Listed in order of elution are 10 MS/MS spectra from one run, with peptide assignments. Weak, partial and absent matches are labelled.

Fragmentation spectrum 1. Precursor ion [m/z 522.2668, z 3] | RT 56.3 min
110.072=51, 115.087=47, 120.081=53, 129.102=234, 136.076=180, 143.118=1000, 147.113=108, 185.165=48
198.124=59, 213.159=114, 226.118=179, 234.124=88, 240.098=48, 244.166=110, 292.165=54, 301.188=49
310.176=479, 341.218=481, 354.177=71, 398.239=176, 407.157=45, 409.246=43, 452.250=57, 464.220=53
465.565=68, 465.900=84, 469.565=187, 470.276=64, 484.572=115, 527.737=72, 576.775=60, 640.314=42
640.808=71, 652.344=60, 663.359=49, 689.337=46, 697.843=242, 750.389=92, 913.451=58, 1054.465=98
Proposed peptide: (cam)-LPQQQYSGHQPPK 90%
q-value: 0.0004
Fragment assignments:
110.072=51 imm H, 115.087=47 unassigned, 120.081=53 unassigned, 129.102=234 y1-H2O, 136.076=180 imm Y, 143.118=1000 a1, 147.113=108 y1, 185.165=48 unassigned
198.124=59 internal PQ-CO, 213.159=114 unassigned, 226.118=179 internal PQ, 234.124=88 unassigned, 240.098=48 unassigned, 244.166=110 y2, 292.165=54 unassigned, 301.188=49 unassigned
310.176=479 unassigned, 341.218=481 y3, 354.177=71 internal PQQ, 398.239=176 unassigned, 407.157=45 unassigned, 409.246=43 unassigned, 452.250=57 y4-NH3, 464.220=53 unassigned
465.565=68 y12(3+), 465.900=84 y12(3+)+i, 469.565=187 unassigned, 470.276=64 unassigned, 484.572=115 unassigned, 527.737=72 unassigned, 576.775=60 y10-NH3(2+), 640.314=42 y11-H2O(2+)
640.808=71 y11-NH3(2+), 652.344=60 b5, 663.359=49 y6, 689.337=46 y12-NH3(2+), 697.843=242 y12(2+), 750.389=92 y7, 913.451=58 y8, 1054.465=98 unassigned

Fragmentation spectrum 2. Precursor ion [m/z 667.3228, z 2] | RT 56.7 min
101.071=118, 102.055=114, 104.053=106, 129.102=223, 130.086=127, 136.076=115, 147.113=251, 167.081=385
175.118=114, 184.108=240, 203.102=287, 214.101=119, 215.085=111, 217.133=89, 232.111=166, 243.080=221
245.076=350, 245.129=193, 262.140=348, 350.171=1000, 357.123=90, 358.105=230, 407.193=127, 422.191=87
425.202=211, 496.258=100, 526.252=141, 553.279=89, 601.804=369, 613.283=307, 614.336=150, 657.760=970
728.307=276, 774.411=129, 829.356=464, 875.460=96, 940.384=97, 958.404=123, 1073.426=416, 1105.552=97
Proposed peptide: TGGDQTSQAALER 75%
Fragment assignments:
101.071=118 imm Q, 102.055=114 imm E, 104.053=106 unassigned, 129.102=223 unassigned, 130.086=127 unassigned, 136.076=115 unassigned, 147.113=251 unassigned, 167.081=385 unassigned
175.118=114 y1, 184.108=240 unassigned, 203.102=287 unassigned, 214.101=119 unassigned, 215.085=111 unassigned, 217.133=89 unassigned, 232.111=166 unassigned, 243.080=221 unassigned
245.076=350 unassigned, 245.129=193 unassigned, 262.140=348 unassigned, 350.171=1000 unassigned, 357.123=90 unassigned, 358.105=230 unassigned, 407.193=127 unassigned, 422.191=87 unassigned
425.202=211 unassigned, 496.258=100 unassigned, 526.252=141 unassigned, 553.279=89 unassigned, 601.804=369 unassigned, 613.283=307 unassigned, 614.336=150 unassigned, 657.760=970 unassigned
728.307=276 unassigned, 774.411=129 y7, 829.356=464 unassigned, 875.460=96 y8, 940.384=97 unassigned, 958.404=123 unassigned, 1073.426=416 unassigned, 1105.552=97 unassigned

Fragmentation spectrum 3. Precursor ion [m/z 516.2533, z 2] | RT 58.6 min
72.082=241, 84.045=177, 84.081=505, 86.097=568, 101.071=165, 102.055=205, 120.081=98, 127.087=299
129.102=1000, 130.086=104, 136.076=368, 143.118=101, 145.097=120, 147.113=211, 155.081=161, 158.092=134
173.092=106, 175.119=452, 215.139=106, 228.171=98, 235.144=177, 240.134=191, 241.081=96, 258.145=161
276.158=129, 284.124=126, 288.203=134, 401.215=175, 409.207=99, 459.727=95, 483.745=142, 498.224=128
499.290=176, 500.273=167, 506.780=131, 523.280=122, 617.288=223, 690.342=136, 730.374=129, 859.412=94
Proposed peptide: ATELSEPER 99%
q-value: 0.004
Fragment assignments:
72.082=241 unassigned, 84.045=177 imm E-H2O, 84.081=505 unassigned, 86.097=568 imm L/I, 101.071=165 unassigned, 102.055=205 imm E, 120.081=98 unassigned, 127.087=299 unassigned
129.102=1000 unassigned, 130.086=104 unassigned, 136.076=368 unassigned, 143.118=101 unassigned, 145.097=120 a2, 147.113=211 unassigned, 155.081=161 b2-H2O, 158.092=134 y1-NH3
173.092=106 b2, 175.119=452 y1, 215.139=106 unassigned, 228.171=98 unassigned, 235.144=177 unassigned, 240.134=191 unassigned, 241.081=96 unassigned, 258.145=161 unassigned
276.158=129 unassigned, 284.124=126 b3-H2O, 288.203=134 unassigned, 401.215=175 y3, 409.207=99 unassigned, 459.727=95 unassigned, 483.745=142 unassigned, 498.224=128 unassigned
499.290=176 unassigned, 500.273=167 unassigned, 506.780=131 unassigned, 523.280=122 unassigned, 617.288=223 y5, 690.342=136 unassigned, 730.374=129 y6, 859.412=94 y7

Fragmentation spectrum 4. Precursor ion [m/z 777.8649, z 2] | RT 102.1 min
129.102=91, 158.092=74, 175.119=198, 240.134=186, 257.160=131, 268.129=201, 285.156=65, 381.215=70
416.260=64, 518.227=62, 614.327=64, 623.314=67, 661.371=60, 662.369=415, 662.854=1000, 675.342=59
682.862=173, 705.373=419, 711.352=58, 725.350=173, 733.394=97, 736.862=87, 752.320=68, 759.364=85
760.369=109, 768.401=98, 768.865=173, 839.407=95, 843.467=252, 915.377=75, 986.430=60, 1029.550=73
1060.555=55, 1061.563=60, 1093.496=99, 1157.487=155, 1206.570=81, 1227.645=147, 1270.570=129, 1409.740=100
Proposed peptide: (cam)-QVLGNAYVM(ox)DSER 40%
Fragment assignments:
129.102=91 unassigned, 158.092=74 a1, 175.119=198 y1, 240.134=186 unassigned, 257.160=131 a2, 268.129=201 b2-NH3, 285.156=65 b2, 381.215=70 b3-NH3
416.260=64 unassigned, 518.227=62 unassigned, 614.327=64 unassigned, 623.314=67 b6-NH3, 661.371=60 unassigned, 662.369=415 unassigned, 662.854=1000 unassigned, 675.342=59 unassigned
682.862=173 unassigned, 705.373=419 unassigned, 711.352=58 unassigned, 725.350=173 unassigned, 733.394=97 unassigned, 736.862=87 unassigned, 752.320=68 y6, 759.364=85 unassigned
760.369=109 unassigned, 768.401=98 unassigned, 768.865=173 parent-H2O(2+), 839.407=95 unassigned, 843.467=252 unassigned, 915.377=75 y7, 986.430=60 y8, 1029.550=73 unassigned
1060.555=55 unassigned, 1061.563=60 unassigned, 1093.496=99 y10-CH4SO, 1157.487=155 y10, 1206.570=81 y11-CH4SO, 1227.645=147 unassigned, 1270.570=129 y11, 1409.740=100 unassigned

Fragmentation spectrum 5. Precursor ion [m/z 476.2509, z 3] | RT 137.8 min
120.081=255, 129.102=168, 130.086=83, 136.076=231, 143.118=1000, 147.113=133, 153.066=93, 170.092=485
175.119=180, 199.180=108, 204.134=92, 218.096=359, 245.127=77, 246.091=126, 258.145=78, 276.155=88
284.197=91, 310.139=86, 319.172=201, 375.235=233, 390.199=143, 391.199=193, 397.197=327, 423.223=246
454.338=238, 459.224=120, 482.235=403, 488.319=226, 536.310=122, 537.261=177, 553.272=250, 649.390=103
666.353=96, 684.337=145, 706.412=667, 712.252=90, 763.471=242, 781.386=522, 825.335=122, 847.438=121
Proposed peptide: SDAHEDGLLISLR with an M+1 precursor 90%
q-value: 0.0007
Fragment assignments:
120.081=255 unassigned, 129.102=168 unassigned, 130.086=83 unassigned, 136.076=231 unassigned, 143.118=1000 unassigned, 147.113=133 unassigned, 153.066=93 unassigned, 170.092=485 unassigned
175.119=180 y1, 199.180=108 unassigned, 204.134=92 unassigned, 218.096=359 unassigned, 245.127=77 unassigned, 246.091=126 unassigned, 258.145=78 unassigned, 276.155=88 unassigned
284.197=91 unassigned, 310.139=86 unassigned, 319.172=201 unassigned, 375.235=233 y3, 390.199=143 unassigned, 391.199=193 unassigned, 397.197=327 unassigned, 423.223=246 unassigned
454.338=238 unassigned, 459.224=120 unassigned, 482.235=403 unassigned, 488.319=226 y4, 536.310=122 unassigned, 537.261=177 unassigned, 553.272=250 unassigned, 649.390=103 unassigned
666.353=96 unassigned, 684.337=145 unassigned, 706.412=667 unassigned, 712.252=90 b7, 763.471=242 unassigned, 781.386=522 unassigned, 825.335=122 b8, 847.438=121 unassigned

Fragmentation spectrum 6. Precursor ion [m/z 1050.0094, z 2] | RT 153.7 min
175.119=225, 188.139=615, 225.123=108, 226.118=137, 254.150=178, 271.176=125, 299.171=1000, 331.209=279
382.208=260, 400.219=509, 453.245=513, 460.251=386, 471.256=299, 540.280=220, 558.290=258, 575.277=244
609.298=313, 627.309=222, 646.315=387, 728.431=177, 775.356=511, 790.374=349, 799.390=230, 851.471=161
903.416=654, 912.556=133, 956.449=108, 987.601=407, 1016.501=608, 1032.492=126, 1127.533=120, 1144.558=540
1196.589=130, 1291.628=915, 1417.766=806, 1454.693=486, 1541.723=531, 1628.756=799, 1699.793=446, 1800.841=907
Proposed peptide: (cam)-LQTASSYFQLQEADEGVR 65%
Fragment assignments:
175.119=225 y1, 188.139=615 unassigned, 225.123=108 unassigned, 226.118=137 unassigned, 254.150=178 unassigned, 271.176=125 a2, 299.171=1000 b2, 331.209=279 y3
382.208=260 b3-H2O, 400.219=509 b3, 453.245=513 b4-H2O, 460.251=386 y4, 471.256=299 b4, 540.280=220 b5-H2O, 558.290=258 b5, 575.277=244 y5
609.298=313 unassigned, 627.309=222 b6-H2O, 646.315=387 y6, 728.431=177 unassigned, 775.356=511 y7, 790.374=349 b7-H2O, 799.390=230 unassigned, 851.471=161 unassigned
903.416=654 y8, 912.556=133 unassigned, 956.449=108 unassigned, 987.601=407 unassigned, 1016.501=608 y9, 1032.492=126 unassigned, 1127.533=120 y10-NH3, 1144.558=540 y10
1196.589=130 b10, 1291.628=915 y11, 1417.766=806 unassigned, 1454.693=486 y12, 1541.723=531 y13, 1628.756=799 y14, 1699.793=446 y15, 1800.841=907 y16

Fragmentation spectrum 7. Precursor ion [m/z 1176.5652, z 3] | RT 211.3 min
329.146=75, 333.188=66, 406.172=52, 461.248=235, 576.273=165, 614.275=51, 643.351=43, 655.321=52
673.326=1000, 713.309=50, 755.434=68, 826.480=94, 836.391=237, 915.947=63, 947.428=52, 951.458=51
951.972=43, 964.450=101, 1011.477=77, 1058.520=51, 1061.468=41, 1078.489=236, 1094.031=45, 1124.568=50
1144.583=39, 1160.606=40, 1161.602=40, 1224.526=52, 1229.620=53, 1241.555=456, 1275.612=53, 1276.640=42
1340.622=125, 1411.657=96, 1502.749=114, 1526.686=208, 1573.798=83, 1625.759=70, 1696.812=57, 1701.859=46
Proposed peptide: LEAAEKLAGNYDQVAQEAVDAVYNQYPN(deam)GATGR with an M+1 precursor 90%
Fragment assignments:
329.146=75 internal AQE, 333.188=66 y3, 406.172=52 internal YNQ, 461.248=235 y5, 576.273=165 y6, 614.275=51 unassigned, 643.351=43 unassigned, 655.321=52 y7-H2O
673.326=1000 y7, 713.309=50 unassigned, 755.434=68 b7, 826.480=94 unassigned, 836.391=237 y8, 915.947=63 b17(2+), 947.428=52 y9-NH3, 951.458=51 b18(2+)
951.972=43 unassigned, 964.450=101 y9, 1011.477=77 unassigned, 1058.520=51 b20(2+), 1061.468=41 y10-NH3, 1078.489=236 y10, 1094.031=45 b21(2+), 1124.568=50 unassigned
1144.583=39 unassigned, 1160.606=40 b11, 1161.602=40 b11+i, 1224.526=52 y11-NH3, 1229.620=53 unassigned, 1241.555=456 y11, 1275.612=53 b12, 1276.640=42 unassigned
1340.622=125 y12, 1411.657=96 y13, 1502.749=114 b14, 1526.686=208 y14, 1573.798=83 b15, 1625.759=70 y15, 1696.812=57 y16, 1701.859=46 b16

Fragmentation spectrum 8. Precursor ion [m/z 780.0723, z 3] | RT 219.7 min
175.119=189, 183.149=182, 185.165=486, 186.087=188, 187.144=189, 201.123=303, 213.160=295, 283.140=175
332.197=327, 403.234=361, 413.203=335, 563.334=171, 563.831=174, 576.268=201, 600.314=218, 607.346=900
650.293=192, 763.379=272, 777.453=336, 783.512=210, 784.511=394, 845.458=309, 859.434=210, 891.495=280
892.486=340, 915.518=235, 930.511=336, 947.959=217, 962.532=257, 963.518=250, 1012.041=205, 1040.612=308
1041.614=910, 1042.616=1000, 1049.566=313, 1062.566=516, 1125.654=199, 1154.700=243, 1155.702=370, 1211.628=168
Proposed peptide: AAISAWYPTVDLSANGLPSYLK with an M+1 precursor 75%; or AAISAWYPTVDLSAN(deam)GLPSYLK 15%
Fragment assignments (first sequence):
175.119=189 unassigned, 183.149=182 unassigned, 185.165=486 unassigned, 186.087=188 unassigned, 187.144=189 unassigned, 201.123=303 unassigned, 213.160=295 unassigned, 283.140=175 unassigned
332.197=327 unassigned, 403.234=361 unassigned, 413.203=335 internal PTVD, 563.334=171 unassigned, 563.831=174 unassigned, 576.268=201 unassigned, 600.314=218 b6, 607.346=900 y5
650.293=192 unassigned, 763.379=272 b7, 777.453=336 y7, 783.512=210 unassigned, 784.511=394 unassigned, 845.458=309 unassigned, 859.434=210 unassigned, 891.495=280 y8
892.486=340 unassigned, 915.518=235 unassigned, 930.511=336 unassigned, 947.959=217 unassigned, 962.532=257 y9, 963.518=250 unassigned, 1012.041=205 unassigned, 1040.612=308 unassigned
1041.614=910 unassigned, 1042.616=1000 unassigned, 1049.566=313 y10, 1062.566=516 unassigned, 1125.654=199 unassigned, 1154.700=243 unassigned, 1155.702=370 unassigned, 1211.628=168 unassigned

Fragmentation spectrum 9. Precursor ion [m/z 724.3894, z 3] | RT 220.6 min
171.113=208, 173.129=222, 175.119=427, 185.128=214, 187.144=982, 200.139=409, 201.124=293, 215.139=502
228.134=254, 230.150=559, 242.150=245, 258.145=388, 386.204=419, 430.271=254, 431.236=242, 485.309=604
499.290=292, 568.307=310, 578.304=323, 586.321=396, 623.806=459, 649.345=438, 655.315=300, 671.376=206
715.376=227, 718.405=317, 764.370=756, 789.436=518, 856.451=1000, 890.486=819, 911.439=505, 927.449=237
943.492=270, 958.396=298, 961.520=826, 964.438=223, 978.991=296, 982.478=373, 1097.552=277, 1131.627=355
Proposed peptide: (cam)-SLQLSPDELGLATADLETLK 70%
Fragment assignments:
171.113=208 unassigned, 173.129=222 unassigned, 175.119=427 unassigned, 185.128=214 unassigned, 187.144=982 unassigned, 200.139=409 unassigned, 201.124=293 unassigned, 215.139=502 unassigned
228.134=254 unassigned, 230.150=559 a2, 242.150=245 internal GLA, 258.145=388 b2, 386.204=419 b3, 430.271=254 unassigned, 431.236=242 unassigned, 485.309=604 unassigned
499.290=292 b4, 568.307=310 b5-H2O, 578.304=323 unassigned, 586.321=396 b5, 623.806=459 unassigned, 649.345=438 unassigned, 655.315=300 unassigned, 671.376=206 unassigned
715.376=227 unassigned, 718.405=317 y6, 764.370=756 unassigned, 789.436=518 y7, 856.451=1000 unassigned, 890.486=819 y8, 911.439=505 unassigned, 927.449=237 b8
943.492=270 unassigned, 958.396=298 unassigned, 961.520=826 y9, 964.438=223 unassigned, 978.991=296 unassigned, 982.478=373 unassigned, 1097.552=277 b10, 1131.627=355 y11

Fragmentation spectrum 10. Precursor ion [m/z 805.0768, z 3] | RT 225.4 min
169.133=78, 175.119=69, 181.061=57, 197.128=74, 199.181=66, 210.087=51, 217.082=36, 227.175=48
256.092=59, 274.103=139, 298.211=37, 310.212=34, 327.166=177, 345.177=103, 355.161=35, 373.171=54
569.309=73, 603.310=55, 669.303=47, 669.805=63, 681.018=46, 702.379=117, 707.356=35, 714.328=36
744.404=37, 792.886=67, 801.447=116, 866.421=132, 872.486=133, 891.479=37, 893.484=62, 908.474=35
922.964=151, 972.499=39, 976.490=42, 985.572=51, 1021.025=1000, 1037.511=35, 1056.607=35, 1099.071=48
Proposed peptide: ESGVPVIFGVLTTDTMQQALER with a sodium ion in place of a proton (+21.982 Da); the site is not settled 40%
Fragment assignments:
169.133=78 internal VP-CO, 175.119=69 y1, 181.061=57 unassigned, 197.128=74 internal VP, 199.181=66 unassigned, 210.087=51 unassigned, 217.082=36 b2, 227.175=48 unassigned
256.092=59 b3-H2O, 274.103=139 b3, 298.211=37 unassigned, 310.212=34 internal PVI, 327.166=177 unassigned, 345.177=103 a4, 355.161=35 b4-H2O, 373.171=54 b4
569.309=73 unassigned, 603.310=55 unassigned, 669.303=47 unassigned, 669.805=63 unassigned, 681.018=46 unassigned, 702.379=117 unassigned, 707.356=35 unassigned, 714.328=36 unassigned
744.404=37 y6, 792.886=67 y14(2+), 801.447=116 unassigned, 866.421=132 y15(2+), 872.486=133 unassigned, 891.479=37 unassigned, 893.484=62 unassigned, 908.474=35 unassigned
922.964=151 y16(2+), 972.499=39 y17(2+), 976.490=42 y8, 985.572=51 unassigned, 1021.025=1000 y18(2+), 1037.511=35 unassigned, 1056.607=35 unassigned, 1099.071=48 y20(2+)

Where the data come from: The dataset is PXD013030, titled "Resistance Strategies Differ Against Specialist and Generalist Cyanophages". Conditions of this sample: organism: Synechococcus; treatment: cyanophage infection. Protein cleavage by trypsin. Fragmentation was carried out by HCD, with Q Exactive as the instrument.